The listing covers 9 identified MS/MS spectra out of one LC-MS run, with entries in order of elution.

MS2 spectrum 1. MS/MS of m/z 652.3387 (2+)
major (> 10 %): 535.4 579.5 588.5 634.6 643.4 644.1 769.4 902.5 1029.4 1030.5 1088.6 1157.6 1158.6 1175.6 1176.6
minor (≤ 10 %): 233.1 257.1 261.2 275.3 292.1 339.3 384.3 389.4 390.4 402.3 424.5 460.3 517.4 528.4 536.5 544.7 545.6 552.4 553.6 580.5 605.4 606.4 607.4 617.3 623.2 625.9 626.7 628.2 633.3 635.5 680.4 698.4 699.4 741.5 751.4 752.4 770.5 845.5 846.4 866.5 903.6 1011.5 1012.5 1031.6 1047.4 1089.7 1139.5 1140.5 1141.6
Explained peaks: 275.3: y2 | 402.3: b4 | 517.4: y4-H2O | 535.4: y4 | 536.5: y4 isotope | 579.5: b10++ or y10-H2O++ | 588.5: y10++ | 606.4: b6 | 607.4: b6 isotope | 643.4: parent-H2O++ | 680.4: y5-H2O | 698.4: y5 | 699.4: y5 isotope | 751.4: b7-H2O | 769.4: b7 | 770.5: b7 isotope | 866.5: b8 | 902.5: y7 | 903.6: y7 isotope | 1011.5: b9-H2O | 1029.4: b9 | 1030.5: b9 isotope | 1088.6: y9 | 1089.7: y9 isotope | 1139.5: b10-H2O | 1140.5: b10-NH3 | 1141.6: b10-NH3 isotope | 1157.6: b10 | 1175.6: y10 | 1176.6: y10 isotope
Ranked matches: {"KSGEGFYPYKK": "99%"}
Molecular formula: C62H90N14O17
Backbone bonds with an ion: 8 of 10
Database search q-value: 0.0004
Measured neutral mass: 1302.663 Da
Order not shown by the fragments: G3-E4, G5-F6

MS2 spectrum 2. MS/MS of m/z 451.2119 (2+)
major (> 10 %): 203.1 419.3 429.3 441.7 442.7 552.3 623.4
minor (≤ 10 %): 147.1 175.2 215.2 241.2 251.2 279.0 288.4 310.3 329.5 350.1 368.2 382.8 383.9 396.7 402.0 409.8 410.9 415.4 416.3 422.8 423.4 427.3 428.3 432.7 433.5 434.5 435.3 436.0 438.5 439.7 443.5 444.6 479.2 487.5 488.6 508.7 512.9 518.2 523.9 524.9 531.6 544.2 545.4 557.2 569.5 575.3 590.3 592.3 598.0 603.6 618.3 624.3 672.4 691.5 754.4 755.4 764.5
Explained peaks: 147.1: y1 | 279.0: b2 | 310.3: y2 | 350.1: b3 | 423.4: y3 | 479.2: b4 | 552.3: y4 | 592.3: b5 | 623.4: y5 | 624.3: y5 isotope | 754.4: y6
Ranked matches: {"M(+15.99)MAEIYK": "95%"}
Molecular formula: C39H64N8O12S2
Backbone bonds with an ion: 6 of 6
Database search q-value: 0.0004
Measured neutral mass: 900.409 Da
Order not shown by the fragments: none

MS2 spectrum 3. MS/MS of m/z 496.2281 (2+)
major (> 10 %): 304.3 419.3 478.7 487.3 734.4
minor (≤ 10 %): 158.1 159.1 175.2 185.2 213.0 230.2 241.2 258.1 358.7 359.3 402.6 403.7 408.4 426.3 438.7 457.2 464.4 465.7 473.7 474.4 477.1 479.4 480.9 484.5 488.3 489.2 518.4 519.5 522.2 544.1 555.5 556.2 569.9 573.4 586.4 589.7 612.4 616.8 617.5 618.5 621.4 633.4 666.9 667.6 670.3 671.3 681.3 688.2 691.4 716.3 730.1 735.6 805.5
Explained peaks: 230.2: a2 | 258.1: b2 | 304.3: y2 | 359.3: b3 | 419.3: y3 | 474.4: b4 | 487.3: parent-H2O++ | 518.4: y4 | 633.4: y5 | 670.3: b6-H2O | 671.3: b6-H2O isotope | 734.4: y6 | 735.6: y6 isotope | 805.5: y7
Ranked matches: {"WATDVDER": "99%"}
Molecular formula: C42H62N12O16
Backbone bonds with an ion: 6 of 7
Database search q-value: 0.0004
Measured neutral mass: 990.442 Da
Order not shown by the fragments: E7-R8

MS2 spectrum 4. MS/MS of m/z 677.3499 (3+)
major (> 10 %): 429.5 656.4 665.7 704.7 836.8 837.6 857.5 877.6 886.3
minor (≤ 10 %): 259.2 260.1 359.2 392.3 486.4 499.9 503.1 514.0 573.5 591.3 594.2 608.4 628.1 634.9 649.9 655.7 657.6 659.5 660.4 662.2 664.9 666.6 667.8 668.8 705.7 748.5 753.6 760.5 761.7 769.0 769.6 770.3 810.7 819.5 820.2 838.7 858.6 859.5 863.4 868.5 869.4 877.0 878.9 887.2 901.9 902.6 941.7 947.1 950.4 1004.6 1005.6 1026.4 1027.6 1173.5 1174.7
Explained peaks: 259.2: y4++ | 429.5: y8++ | 514.0: b8++ | 655.7: b11-H2O++ or b11-NH3++ | 760.5: y7 | 857.5: y8 | 858.6: y8 isotope | 863.4: b7 | 901.9: y15++ | 1004.6: y9 | 1026.4: b8 | 1027.6: b8 isotope | 1173.5: b9 | 1174.7: b9 isotope
Ranked matches: {"NIKGTYWYFPGADELKK": "98%"}
Molecular formula: C97H140N22O26
Backbone bonds with an ion: 6 of 16
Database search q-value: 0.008
Measured neutral mass: 2029.028 Da
Order not shown by the fragments: N1-I2, K3-W7, G11-D13, E14-K17

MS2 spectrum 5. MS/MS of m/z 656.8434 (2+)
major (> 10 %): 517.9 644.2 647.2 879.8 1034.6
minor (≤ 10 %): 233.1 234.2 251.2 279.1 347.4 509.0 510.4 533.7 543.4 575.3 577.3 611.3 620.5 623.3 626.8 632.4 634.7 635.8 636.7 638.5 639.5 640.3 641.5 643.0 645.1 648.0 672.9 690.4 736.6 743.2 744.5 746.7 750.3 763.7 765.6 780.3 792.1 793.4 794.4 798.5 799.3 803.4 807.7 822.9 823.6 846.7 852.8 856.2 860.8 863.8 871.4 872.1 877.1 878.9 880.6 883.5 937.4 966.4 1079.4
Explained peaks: 251.2: a2 | 279.1: b2 | 509.0: y9-H2O++ | 510.4: y4 | 517.9: y9++ | 623.3: y5 | 690.4: b6 | 736.6: y6 | 803.4: b7 | 823.6: y7 | 966.4: b8 | 1034.6: y9 | 1079.4: b9
Ranked matches: {"YDPNSLLYISK": "99%"}
Molecular formula: C61H93N13O19
Backbone bonds with an ion: 7 of 10
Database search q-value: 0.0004
Measured neutral mass: 1311.672 Da
Order not shown by the fragments: Y1-D2, P3-N4, S10-K11

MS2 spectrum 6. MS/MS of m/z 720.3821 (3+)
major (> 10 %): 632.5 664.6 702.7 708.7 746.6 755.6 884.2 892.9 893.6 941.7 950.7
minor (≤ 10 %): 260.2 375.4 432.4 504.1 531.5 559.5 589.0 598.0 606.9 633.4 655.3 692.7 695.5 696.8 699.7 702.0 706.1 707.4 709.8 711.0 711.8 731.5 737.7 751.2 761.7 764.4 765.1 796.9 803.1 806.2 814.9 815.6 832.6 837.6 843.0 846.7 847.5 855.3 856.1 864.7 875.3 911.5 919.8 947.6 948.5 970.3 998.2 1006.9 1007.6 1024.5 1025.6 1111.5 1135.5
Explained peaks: 260.2: y2 | 375.4: y3 | 432.4: y4 | 531.5: y5 | 606.9: b12++ | 632.5: y6 | 633.4: y6 isotope | 664.6: b13++ | 706.1: b14-H2O++ | 707.4: b7 | 731.5: y7 | 755.6: b15-H2O++ | 832.6: y8 | 884.2: b18-H2O++ | 892.9: b18++ | 911.5: b9 | 941.7: b19-H2O++ | 947.6: y9 | 948.5: y9 isotope | 950.7: b19++ | 970.3: y19++ | 1024.5: b10 | 1025.6: b10 isotope
Ranked matches: {"YGTGSLKGFLSTDTVTVGDIK": "99%"}
Molecular formula: C96H155N23O33
Backbone bonds with an ion: 12 of 20
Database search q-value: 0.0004
Measured neutral mass: 2158.124 Da
Order not shown by the fragments: Y1-G2, T3-K7, G8-F9, S11-T12, I20-K21

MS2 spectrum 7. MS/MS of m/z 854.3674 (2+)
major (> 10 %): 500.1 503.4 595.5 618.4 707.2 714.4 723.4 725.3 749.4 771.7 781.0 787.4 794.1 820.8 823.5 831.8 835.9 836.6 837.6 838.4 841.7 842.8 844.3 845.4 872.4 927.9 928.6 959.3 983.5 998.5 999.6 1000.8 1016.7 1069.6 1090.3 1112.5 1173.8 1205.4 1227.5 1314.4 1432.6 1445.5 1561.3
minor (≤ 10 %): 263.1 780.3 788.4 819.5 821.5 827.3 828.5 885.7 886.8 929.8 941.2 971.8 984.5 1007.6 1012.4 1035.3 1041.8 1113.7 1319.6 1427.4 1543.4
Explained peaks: 263.1: b2 | 503.4: y4 | 618.4: y5 | 707.2: b6-H2O | 723.4: y12++ | 725.3: b6 | 749.4: y6 | 836.6: y7 | 837.6: y7 isotope | 845.4: parent-H2O++ | 872.4: b7 | 941.2: b8-H2O | 959.3: b8 | 983.5: y8 | 984.5: y8 isotope | 1090.3: b9 | 1112.5: y9 | 1113.7: y9 isotope | 1205.4: b10 | 1227.5: y10 | 1314.4: y11 | 1319.6: b11 | 1427.4: y12-H2O | 1432.6: b12 | 1445.5: y12
Ranked matches: {"YVMSDEFSMDNLEK": "99%"}
Molecular formula: C73H110N16O27S2
Backbone bonds with an ion: 11 of 13
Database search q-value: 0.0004
Measured neutral mass: 1706.720 Da
Order not shown by the fragments: Y1-V2, E13-K14

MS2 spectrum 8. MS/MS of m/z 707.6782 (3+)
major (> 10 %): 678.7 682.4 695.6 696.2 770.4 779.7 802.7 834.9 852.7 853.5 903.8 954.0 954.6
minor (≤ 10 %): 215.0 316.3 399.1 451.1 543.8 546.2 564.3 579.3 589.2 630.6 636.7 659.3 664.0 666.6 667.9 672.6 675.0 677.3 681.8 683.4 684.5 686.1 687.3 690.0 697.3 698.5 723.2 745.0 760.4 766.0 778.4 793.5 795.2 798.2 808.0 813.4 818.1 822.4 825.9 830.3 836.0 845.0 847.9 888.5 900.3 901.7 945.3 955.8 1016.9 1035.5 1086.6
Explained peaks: 215.0: b2 | 399.1: b4-H2O | 543.8: y9++ | 546.2: b5-H2O | 564.3: b5 | 659.3: b6-H2O | 672.6: y11++ | 677.3: b6 | 723.2: y12++ | 760.4: b7-H2O | 770.4: y13-H2O++ | 778.4: b7 | 779.7: y13++ | 852.7: y14++ | 900.3: y7 | 903.8: y15++ | 954.0: y16++ | 1035.5: b9 | 1086.6: y9
Ranked matches: {"DVTTFLTWAGEPYYDSKK": "99%"}
Molecular formula: C99H141N21O31
Backbone bonds with an ion: 8 of 17
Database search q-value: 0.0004
Measured neutral mass: 2120.013 Da
Order not shown by the fragments: D1-V2, W8-A9, G10-E11, P12-K18

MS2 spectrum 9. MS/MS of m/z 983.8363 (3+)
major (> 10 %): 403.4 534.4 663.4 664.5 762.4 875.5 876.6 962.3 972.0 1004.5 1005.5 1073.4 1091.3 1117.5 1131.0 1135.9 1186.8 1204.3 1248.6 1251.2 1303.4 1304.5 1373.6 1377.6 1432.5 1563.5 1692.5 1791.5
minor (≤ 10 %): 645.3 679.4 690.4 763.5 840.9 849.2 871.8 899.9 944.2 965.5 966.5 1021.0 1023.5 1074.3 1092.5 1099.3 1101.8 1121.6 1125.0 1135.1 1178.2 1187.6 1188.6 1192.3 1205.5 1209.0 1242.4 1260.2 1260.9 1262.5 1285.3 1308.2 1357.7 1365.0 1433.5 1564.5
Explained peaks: 403.4: b7++ | 679.4: y12++ | 690.4: y6 | 1023.5: y19++ | 1073.4: y20++ | 1121.6: b21-H2O++ | 1131.0: b21++ | 1178.2: b22-H2O++ | 1251.2: b23++ | 1260.9: y11 | 1262.5: y23++ | 1308.2: b24++ | 1357.7: y12 | 1373.6: b25++
Ranked matches: {"QALLTFMVGGPDSKFPEAQEILQNMGK": "90%"}
Molecular formula: C131H209N33O40S2
Backbone bonds with an ion: 9 of 26
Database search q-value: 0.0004
Measured neutral mass: 2948.487 Da
Order not shown by the fragments: Q1-L4, T5-M7, G9-F15, E17-I21, L22-Q23, G26-K27

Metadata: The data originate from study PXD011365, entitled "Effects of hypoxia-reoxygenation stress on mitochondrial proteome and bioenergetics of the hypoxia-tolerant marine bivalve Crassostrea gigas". The analysed material came from Magallana gigas. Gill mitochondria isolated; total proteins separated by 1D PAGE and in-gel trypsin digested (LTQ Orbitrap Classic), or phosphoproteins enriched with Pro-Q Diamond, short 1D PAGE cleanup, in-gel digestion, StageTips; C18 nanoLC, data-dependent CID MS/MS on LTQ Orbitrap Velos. Recorded for this sample: material: gill mitochondria. Protease: trypsin. Ion dissociation was performed by CID. Low-resolution MS/MS; allow 0.5 m/z on fragment masses.